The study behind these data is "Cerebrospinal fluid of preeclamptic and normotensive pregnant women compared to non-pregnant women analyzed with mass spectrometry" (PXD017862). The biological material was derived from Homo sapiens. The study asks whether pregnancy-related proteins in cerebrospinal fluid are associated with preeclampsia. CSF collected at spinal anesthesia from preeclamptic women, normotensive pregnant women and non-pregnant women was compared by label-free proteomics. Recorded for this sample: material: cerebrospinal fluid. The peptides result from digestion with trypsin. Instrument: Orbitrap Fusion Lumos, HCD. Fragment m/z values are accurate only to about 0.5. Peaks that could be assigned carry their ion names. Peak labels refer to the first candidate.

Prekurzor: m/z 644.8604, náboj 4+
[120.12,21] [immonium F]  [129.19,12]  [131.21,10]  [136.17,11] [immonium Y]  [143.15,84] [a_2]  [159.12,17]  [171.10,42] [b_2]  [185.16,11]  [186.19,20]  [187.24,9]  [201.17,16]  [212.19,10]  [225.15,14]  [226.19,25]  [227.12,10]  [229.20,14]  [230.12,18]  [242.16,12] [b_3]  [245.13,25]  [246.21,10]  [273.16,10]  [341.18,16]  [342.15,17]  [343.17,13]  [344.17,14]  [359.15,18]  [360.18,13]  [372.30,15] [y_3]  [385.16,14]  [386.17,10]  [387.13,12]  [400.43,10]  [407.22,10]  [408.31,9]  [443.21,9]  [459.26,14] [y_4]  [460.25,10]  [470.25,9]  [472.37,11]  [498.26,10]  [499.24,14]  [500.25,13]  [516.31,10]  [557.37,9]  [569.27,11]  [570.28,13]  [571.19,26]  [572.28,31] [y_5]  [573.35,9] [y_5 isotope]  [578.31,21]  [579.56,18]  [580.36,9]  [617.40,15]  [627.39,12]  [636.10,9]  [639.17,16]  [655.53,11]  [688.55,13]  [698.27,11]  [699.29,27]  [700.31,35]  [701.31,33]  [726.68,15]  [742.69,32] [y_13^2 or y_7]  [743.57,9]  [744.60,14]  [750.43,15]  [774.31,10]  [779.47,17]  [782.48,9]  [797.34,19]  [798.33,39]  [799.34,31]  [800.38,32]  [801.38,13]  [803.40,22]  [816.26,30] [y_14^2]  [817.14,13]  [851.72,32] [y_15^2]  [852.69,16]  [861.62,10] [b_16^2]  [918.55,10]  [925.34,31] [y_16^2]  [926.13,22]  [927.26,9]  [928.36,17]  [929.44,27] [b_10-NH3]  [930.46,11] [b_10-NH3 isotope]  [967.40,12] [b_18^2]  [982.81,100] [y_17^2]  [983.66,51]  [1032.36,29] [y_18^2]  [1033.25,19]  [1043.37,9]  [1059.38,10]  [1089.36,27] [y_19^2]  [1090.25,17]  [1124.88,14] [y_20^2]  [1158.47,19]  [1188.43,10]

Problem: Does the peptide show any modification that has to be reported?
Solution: No reportable modification.

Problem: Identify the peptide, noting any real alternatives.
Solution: GLASANVDFAFSLYKHLVALSPKK (confident, 99%)